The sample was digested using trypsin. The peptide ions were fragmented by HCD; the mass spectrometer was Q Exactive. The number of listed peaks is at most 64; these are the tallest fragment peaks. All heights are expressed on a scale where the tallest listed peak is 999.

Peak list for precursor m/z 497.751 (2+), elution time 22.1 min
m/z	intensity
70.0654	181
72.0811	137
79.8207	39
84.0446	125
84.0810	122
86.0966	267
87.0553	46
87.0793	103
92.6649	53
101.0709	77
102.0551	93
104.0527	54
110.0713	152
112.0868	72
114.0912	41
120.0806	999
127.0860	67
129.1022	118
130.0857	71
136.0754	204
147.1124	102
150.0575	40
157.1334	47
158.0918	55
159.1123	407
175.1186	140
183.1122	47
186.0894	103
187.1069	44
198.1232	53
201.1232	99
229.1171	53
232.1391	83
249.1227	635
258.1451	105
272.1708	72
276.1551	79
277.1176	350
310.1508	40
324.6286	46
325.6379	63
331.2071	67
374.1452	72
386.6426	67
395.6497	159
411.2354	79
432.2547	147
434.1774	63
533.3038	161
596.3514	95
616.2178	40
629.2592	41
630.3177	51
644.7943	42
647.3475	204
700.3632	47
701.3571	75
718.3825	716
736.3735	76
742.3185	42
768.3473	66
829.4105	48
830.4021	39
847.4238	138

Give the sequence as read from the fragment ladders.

The neutral mass calculated from the precursor m/z 497.751 and charge 2+ is 993.487 Da.

y-ion ladder, read starting at the C-terminus, from H2O plus a proton (19.018):
y1 175.1186: +156.1008 = R
y2 232.1391: +57.0205 = G
y3 331.2071: +99.0680 = V
y4 432.2547: +101.0476 = T
y5 533.3038: +101.0491 = T
y6 647.3475: +114.0437 = N
y7 718.3825: +71.0350 = A
y8 847.4238: +129.0413 = E
Delta (MH+ - last y): 147.07 = F

The matched sequence, FEANTTVGR, has a theoretical mass of 993.488 Da.

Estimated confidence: 0.99
Peak assignments: y1 175.1186, y2 232.1391, y3 331.2071, y4 432.2547, y5 533.3038, y6 647.3475, y7 718.3825, y8 847.4238, b2 277.1176, y1-17 158.0918, y6-17 630.3177, y7-17 701.3571, y8-18 829.4105, y8-17 830.4021, a2 249.1227, internal TV-18 183.1122, internal TV 201.1232, internal TVG 258.1451, imm(V) 72.0811, imm(E-18) 84.0446, imm(N) 87.0553, imm(E) 102.0551, imm(R-17) 112.0868, imm(F) 120.0806